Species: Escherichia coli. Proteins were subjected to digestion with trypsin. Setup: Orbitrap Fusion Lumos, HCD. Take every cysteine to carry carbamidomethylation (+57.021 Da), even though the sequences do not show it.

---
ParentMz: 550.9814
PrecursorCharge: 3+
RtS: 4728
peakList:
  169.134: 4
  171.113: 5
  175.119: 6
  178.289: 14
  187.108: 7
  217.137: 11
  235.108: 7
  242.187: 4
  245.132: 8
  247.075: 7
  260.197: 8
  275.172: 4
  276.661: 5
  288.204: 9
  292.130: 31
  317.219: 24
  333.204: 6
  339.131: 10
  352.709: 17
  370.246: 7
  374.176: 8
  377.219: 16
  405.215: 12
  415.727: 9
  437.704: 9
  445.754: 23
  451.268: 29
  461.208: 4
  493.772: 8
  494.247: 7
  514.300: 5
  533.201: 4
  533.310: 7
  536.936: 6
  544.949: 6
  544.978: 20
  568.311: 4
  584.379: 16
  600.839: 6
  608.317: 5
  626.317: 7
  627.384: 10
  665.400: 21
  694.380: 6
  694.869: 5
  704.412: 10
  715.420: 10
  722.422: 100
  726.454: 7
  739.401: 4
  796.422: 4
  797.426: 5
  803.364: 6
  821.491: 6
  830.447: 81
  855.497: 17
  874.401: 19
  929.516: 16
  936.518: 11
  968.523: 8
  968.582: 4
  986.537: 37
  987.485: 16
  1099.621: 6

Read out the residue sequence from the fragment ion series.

The precursor appears at m/z 550.9814 with charge 3+; its neutral mass is 1649.922 Da.

The y-ion series, read from the C-terminus, with a start of 19.018 (water plus a proton):
y1 175.119: +156.101 = R
y2 288.204: +113.085 = L/I
y3 451.268: +163.064 = Y
y5 665.400: +214.132 = a gap, perhaps L/I + T
y6 722.422: +57.022 = G
y7 821.491: +99.069 = V
y8 936.518: +115.027 = D
Subtract the last y ion from the whole peptide (MH+): 714.41 = a gap, left open

Starting from a proton (1.007), the b series reads from the N-terminus:
b2 242.187: +241.180 = a gap, perhaps K + L/I
b3 370.246: +128.059 = Q
b5 584.379: +214.133 = a gap, perhaps L/I + T
b6 715.420: +131.041 = M
b7 830.447: +115.027 = D
b8 929.516: +99.069 = V
b9 986.537: +57.021 = G
b10 1099.621: +113.084 = L/I

Given the precursor mass, the b ion at 1099.621 and the y ion at 451.268 break bonds that are 101.05 apart: T

Result: <241.180>Q<214.133>MDVGLTYLR, incomplete where a mass is shown. Leu and Ile weigh the same, so both are written L.

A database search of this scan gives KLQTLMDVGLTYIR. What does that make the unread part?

Gap 241.180 -> KL (241.179)
Gap 214.133 -> TL (214.132)
Its calculated mass is 1649.917 Da, and the precursor gives 1649.922.

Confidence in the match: confident, 99%
Fragment assignments:
ion	m/z
int(GL)	171.11
y1	175.12
int(LM-CO)	217.14
b2	242.19
int(LM)	245.13
int(MD)	247.08
y4 2+	276.66
y2	288.20
y5 2+	333.20
y6-H2O 2+	352.71
b3	370.25
b7 2+	415.73
y3	451.27
int(TLMD)	461.21
b9 2+	493.77
p-H2O 3+	544.98
b5	584.38
b11 2+	600.84
y5	665.40
y6-H2O	704.41
b6	715.42
y6	722.42
y7	821.49
b7	830.45
b8	929.52
y8	936.52
b9-H2O	968.52
b9	986.54
b10	1099.62